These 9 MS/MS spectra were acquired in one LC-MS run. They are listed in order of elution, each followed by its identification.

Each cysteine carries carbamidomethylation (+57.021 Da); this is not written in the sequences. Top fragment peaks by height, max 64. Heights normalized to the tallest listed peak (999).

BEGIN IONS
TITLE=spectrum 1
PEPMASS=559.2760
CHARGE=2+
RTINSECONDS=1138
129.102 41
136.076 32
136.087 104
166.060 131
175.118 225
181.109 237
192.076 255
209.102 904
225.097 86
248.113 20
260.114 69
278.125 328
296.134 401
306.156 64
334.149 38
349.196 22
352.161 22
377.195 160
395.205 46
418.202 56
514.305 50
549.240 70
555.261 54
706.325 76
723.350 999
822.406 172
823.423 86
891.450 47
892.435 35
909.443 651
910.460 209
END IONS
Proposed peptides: {"AHSVPAHQDR": "confident"}
Formula: C46H72N18O15; Protein match: Holocytochrome c-type synthase (Hccs, D3ZL85)
Assigned peaks:
175.118	y1
181.109	a2
209.102	b2
225.097	internal HS
278.125	b3-H2O
296.134	b3
306.156	internal PAH
377.195	b4-H2O
395.205	b4
418.202	y3
549.240	internal PAHQD
555.261	y4
706.325	y6-NH3
723.350	y6
909.443	y8

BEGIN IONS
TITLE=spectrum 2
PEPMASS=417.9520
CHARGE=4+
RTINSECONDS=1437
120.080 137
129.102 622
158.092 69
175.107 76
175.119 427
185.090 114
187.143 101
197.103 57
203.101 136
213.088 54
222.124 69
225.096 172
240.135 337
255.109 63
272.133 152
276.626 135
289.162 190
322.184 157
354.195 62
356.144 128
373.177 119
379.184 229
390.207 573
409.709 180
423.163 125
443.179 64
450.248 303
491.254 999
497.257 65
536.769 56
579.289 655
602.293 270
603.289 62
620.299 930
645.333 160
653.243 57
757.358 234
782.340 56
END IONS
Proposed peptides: {"KEDSHTTLHETTNR": "confident"}
Formula: C67H109N23O27; Protein match: Phospholipid phosphatase 1 (Plpp1, O08564)
Assigned peaks:
158.092	y1-NH3
175.107	internal TT-CO
175.119	y1
185.090	internal TT-H2O
197.103	internal SH-CO
203.101	internal TT
225.096	internal SH
240.135	b2-H2O
272.133	y2-NH3
289.162	y2
356.144	b3-NH3
373.177	b3
379.184	y6²⁺
390.207	y3
443.179	b4-NH3
491.254	y4
536.769	y9²⁺
602.293	y5-H2O
620.299	y5
757.358	y6
782.340	b7-NH3

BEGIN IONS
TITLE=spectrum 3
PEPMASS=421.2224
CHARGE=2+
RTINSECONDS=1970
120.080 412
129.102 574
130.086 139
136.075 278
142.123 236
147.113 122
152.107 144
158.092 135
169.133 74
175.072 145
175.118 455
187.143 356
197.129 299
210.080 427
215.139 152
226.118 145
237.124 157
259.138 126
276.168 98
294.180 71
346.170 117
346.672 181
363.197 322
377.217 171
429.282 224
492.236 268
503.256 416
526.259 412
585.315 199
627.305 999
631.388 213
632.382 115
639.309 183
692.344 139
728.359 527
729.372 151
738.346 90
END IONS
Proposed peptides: {"LTTYSTR": "confident"}
Formula: C36H60N10O13; Protein match: Cation-independent mannose-6-phosphate receptor (Igf2r, G3V824)
Assigned peaks:
136.075	Imm-Y
158.092	y1-NH3
175.118	y1
187.143	a2
197.129	b2-H2O
215.139	b2
259.138	y2-NH3
276.168	y2
346.170	y3-NH3
363.197	y3
526.259	y4
627.305	y5
728.359	y6

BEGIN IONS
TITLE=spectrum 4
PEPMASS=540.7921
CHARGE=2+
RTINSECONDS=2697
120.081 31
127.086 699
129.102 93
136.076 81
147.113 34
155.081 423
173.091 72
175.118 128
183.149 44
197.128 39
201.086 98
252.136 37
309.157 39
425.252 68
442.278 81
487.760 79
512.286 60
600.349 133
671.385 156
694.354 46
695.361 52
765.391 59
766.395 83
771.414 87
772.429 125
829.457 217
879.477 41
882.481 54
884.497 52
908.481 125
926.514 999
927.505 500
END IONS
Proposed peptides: {"GPPGTAGTPGLR": "confident"}
Formula: C46H77N15O15; Protein match: Collagen alpha-1(III) chain (Col3a1, P13941)
Assigned peaks:
127.086	a2
155.081	b2
173.091	internal TA
175.118	y1
252.136	b3
309.157	b4
425.252	y4-NH3
442.278	y4
512.286	y11²⁺
600.349	y6
671.385	y7
772.429	y8
829.457	y9
926.514	y10

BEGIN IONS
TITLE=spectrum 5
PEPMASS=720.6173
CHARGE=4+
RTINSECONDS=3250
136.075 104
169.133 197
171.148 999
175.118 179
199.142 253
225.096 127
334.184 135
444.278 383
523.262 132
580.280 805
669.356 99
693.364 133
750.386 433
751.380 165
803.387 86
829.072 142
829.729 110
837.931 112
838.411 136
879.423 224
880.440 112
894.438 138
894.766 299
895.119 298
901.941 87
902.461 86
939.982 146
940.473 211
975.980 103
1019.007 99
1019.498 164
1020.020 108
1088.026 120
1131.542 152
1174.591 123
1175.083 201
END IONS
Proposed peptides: {"VVPVHSSHSAPIRPSYSAQEGLGGYQR": "fairly confident"}
Formula: C126H195N39O39; Protein match: Tensin 1 (Tns1, A0A8I6A656)
Assigned peaks:
136.075	Imm-Y
171.148	a2
175.118	y1
199.142	b2
225.096	internal HS
334.184	internal PVH
523.262	y4
580.280	y5
693.364	y6
750.386	y7
829.072	y23³⁺
879.423	y8
894.438	y25³⁺
894.766	y25³⁺ M+1
902.461	b26³⁺
939.982	y17²⁺
1019.007	y19²⁺
1174.591	y22²⁺
1175.083	y22²⁺ M+1

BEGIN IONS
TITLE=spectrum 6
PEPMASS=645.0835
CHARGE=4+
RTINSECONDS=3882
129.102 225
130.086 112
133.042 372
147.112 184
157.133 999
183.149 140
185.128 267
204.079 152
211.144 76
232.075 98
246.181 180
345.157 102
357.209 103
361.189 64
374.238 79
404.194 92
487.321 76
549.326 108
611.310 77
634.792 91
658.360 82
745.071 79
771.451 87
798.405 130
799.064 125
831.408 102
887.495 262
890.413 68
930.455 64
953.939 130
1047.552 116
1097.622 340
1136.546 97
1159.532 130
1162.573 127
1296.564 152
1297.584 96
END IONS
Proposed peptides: {"ALCAEADRLQQSHPLSANQIQVK": "fairly confident"}
Formula: C108H181N35O36S
Assigned peaks:
129.102	y1-H2O
130.086	y1-NH3
133.042	Imm-C(cam)
147.112	y1
157.133	a2
183.149	internal PL-CO
185.128	b2
204.079	internal CA-CO
211.144	internal PL
232.075	internal CA
246.181	y2
345.157	b3
357.209	y3-NH3
374.238	y3
487.321	y4
549.326	y10²⁺
611.310	internal PLSANQ
745.071	y20³⁺
798.405	y21³⁺
887.495	y8
1097.622	y10

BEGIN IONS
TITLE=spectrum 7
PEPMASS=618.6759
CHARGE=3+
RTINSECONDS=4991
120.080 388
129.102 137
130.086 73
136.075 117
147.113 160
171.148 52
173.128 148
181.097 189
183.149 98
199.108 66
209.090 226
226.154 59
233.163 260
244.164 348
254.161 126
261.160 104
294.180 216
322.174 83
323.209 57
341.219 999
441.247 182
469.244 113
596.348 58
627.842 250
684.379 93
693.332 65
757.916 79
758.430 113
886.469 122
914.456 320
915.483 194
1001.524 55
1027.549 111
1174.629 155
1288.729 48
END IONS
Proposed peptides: {"EPIFIPRPGITYEPPK": "fairly confident"}
Formula: C89H136N20O23; Protein match: Myosin-binding protein C, cardiac-type (Mybpc3, P56741)
Assigned peaks:
120.080	Imm-F
129.102	y1-H2O
130.086	y1-NH3
136.075	Imm-Y
147.113	y1
199.108	a2
209.090	b2-H2O
226.154	y2-H2O
233.163	internal IF-CO
244.164	y2
254.161	internal PR
261.160	internal IF
322.174	b3-H2O
341.219	y3
469.244	b4-H2O
627.842	y11²⁺
684.379	y12²⁺
757.916	y13²⁺
886.469	y8-H2O
1001.524	y9

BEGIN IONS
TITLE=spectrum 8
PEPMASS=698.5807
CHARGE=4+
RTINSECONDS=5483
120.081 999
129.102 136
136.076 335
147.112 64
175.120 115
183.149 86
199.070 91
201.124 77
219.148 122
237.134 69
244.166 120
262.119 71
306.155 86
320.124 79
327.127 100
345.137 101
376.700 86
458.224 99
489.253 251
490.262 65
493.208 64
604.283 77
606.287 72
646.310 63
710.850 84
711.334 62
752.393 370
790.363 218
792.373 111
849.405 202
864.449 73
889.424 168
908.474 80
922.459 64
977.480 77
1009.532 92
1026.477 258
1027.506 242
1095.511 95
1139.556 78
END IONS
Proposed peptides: {"DGFNPAHVEAGLYGSHIHVWDWQR": "fairly confident"}
Formula: C128H175N37O35; Protein match: Methanethiol oxidase (Selenbp1, Q8VIF7)
Assigned peaks:
120.081	Imm-F
136.076	Imm-Y
175.120	y1
237.134	internal HV
262.119	internal FN
306.155	internal PAH
320.124	b3
489.253	y3
604.283	y4
710.850	y11²⁺
790.363	y5
792.373	y12²⁺
889.424	y6
977.480	y16²⁺
1026.477	y7
1139.556	y8

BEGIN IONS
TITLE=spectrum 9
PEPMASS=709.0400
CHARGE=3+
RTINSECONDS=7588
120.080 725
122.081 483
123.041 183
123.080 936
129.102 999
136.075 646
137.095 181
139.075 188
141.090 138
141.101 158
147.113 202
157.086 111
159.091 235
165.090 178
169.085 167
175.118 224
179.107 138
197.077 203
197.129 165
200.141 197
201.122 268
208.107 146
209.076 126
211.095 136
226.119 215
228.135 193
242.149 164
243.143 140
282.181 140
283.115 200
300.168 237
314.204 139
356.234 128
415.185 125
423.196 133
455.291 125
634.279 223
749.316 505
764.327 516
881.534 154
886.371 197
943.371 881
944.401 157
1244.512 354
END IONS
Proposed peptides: {"KNIVSLLLGMLGHDEDNTR": "confident"}
Formula: C90H153N27O30S
Assigned peaks:
175.118	y1
226.119	b2-NH3
243.143	b2
314.204	internal SLL
356.234	b3
423.196	internal LGHD
455.291	b4
634.279	y5
749.316	y6
886.371	y7
943.371	y8
1244.512	y11

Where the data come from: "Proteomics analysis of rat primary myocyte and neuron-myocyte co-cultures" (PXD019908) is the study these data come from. Organism of origin: Rattus norvegicus. The study asks how sympathetic neurons affect cardiomyocyte network dynamics and conduction, using neonatal rat cardiomyocyte monocultures and sympathetic stellate neuron–cardiomyocyte co-cultures. Label-free proteomics compared co-cultures with myocyte monocultures. Only the co-culture runs are in this set. The protease used was trypsin. The peptides were measured on Q Exactive.